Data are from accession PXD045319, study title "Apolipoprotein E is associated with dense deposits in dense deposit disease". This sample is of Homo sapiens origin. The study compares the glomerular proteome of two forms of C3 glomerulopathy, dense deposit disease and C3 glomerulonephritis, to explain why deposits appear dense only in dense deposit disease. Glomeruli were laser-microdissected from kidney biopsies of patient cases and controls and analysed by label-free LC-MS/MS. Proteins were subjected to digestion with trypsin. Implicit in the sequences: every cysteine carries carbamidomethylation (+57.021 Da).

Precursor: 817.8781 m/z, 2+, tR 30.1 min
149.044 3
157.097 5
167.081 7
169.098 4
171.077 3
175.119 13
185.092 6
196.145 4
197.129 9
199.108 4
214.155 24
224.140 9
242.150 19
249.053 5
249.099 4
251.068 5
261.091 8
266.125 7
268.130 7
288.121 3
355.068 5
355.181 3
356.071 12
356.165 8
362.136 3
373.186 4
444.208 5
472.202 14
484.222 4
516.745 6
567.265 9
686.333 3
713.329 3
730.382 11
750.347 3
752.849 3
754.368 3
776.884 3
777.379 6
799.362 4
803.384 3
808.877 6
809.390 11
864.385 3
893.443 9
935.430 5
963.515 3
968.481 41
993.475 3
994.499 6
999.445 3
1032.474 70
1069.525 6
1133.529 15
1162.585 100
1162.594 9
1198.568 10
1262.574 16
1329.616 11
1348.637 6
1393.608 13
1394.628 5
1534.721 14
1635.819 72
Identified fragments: [(175.119, "y1+ +R"), (750.347, "y6+"), (864.385, "y7+ +N"), (935.430, "y8+ +A"), (1032.474, "y9+ +P"), (516.745, "y9++"), (1133.529, "y10+ +T"), (567.265, "y10++"), (1262.574, "y11+ +E"), (1393.608, "y12+ +M"), (242.150, "b2+ +QL"), (373.186, "b3+ +M"), (968.481, "y9-CH4SO+"), (1069.525, "y10-CH4SO+"), (1198.568, "y11-CH4SO+"), (1329.616, "y12-CH4SO+"), (224.140, "b2-H2O+"), (355.181, "b3-H2O+"), (356.165, "b3-NH3+"), (484.222, "b4-H2O+"), (214.155, "a2+"), (808.877, "prec-H2O++"), (362.136, "int. MET")]
Candidates:
- QLMETPANEM[+15.9949]TPTR (99%)
Mods: oxidation on M10 | Monoisotopic mass: 1633.7440 Da | Backbone bonds with an ion: 8 of 13 | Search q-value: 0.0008 | Observed mass: 1633.742 Da | Order taken from the database: Q1-L2, E9-T13